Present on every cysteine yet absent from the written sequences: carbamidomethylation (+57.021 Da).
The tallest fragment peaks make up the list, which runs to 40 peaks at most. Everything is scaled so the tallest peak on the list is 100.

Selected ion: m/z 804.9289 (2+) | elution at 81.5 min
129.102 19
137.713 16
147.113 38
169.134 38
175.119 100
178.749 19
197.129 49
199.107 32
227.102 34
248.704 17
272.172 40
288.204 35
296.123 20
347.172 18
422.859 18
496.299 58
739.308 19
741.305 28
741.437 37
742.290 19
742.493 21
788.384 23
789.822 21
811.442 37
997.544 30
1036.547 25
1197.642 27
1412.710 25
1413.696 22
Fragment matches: [(175.119, "y1 +R"), (288.204, "y2 +I"), (496.299, "y4 +AH"), (811.442, "y7 +SLD"), (997.544, "y9 +SV"), (1412.710, "y13"), (197.129, "b2 +VP"), (169.134, "a2"), (199.107, "internal PE-CO"), (227.102, "internal PE")]
Candidate: VPESAQSVSLDAHIR
Probability correct: 90%
Close rivals: n/a
Error: +10.3 ppm
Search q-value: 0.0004
Precursor neutral mass: 1607.843 Da
Stretches of unproven order: V1-P2, E3-Q6, S7-V8, S9-D11, A12-H13

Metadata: The sample was sourced from Chlamydomonas reinhardtii. Sample conditions: strain: M32; genotype: wild type; material: isolated cilia. The protein sample was treated with trypsin for digestion. Instrument: Q Exactive HF; fragmentation: HCD.